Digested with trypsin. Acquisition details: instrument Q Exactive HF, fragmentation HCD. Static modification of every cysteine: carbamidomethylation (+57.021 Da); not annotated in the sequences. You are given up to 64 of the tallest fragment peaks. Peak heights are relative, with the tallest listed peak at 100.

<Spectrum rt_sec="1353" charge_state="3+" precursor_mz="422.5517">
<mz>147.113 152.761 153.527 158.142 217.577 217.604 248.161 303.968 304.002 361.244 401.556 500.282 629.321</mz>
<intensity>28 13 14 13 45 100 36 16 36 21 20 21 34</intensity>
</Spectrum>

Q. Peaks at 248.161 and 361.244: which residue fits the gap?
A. That is a gap of 113.083, so it matches leucine or isoleucine (L/I) (residue mass 113.084).

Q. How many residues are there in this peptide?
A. Number of residues: 10.

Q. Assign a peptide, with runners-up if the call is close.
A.
1) LRETEEM(+15.99)LTK | 99%

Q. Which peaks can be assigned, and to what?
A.
mz,ion
147.11,y1
248.16,y2
361.24,y3
500.28,b4
629.32,b5

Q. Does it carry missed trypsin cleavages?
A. The count is 1, after R2.